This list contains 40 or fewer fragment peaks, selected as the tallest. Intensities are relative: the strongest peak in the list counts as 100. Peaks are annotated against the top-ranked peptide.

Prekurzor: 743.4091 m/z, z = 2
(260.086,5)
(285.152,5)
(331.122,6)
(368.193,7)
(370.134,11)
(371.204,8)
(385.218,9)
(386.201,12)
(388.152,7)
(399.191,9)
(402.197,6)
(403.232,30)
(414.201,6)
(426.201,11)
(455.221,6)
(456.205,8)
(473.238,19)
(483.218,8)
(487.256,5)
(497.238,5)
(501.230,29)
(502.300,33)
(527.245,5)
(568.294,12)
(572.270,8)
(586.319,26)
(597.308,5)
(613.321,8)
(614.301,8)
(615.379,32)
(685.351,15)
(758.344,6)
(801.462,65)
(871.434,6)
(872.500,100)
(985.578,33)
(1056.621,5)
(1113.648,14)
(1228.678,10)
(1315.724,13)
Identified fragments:
403.232: y4
502.300: y5
615.379: y6
801.462: y7
872.500: y8
985.578: y9
1056.621: y10
1113.648: y11
1228.678: y12
1315.724: y13
501.230: b6
685.351: b8
871.434: b9
385.218: y4-H2O
386.201: y4-NH3
483.218: b6-H2O
473.238: a6
260.086: internal SDG
Likeliest peptide: GLSDGALAWIVQGAK (99%)
Modifications: none; Cleavages seen: 10 of 14; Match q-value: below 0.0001; From protein: Potassium binding protein Kbp (CCNA_02779, A0A0H3C9Z0); Taxon: Caulobacter vibrioides; Measured neutral mass: 1484.804 Da; Order not shown by the fragments: G1-L2, Q12-K15

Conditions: The sample was obtained from Caulobacter vibrioides NA1000. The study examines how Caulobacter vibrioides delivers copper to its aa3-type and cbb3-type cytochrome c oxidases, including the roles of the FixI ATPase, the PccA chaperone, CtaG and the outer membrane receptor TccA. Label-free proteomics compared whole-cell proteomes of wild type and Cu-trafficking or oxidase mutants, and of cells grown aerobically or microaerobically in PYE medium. Conditions of this sample: strain: NA1000; material: whole cells. Proteolytic enzyme: trypsin. Acquisition instrument: timsTOF Pro.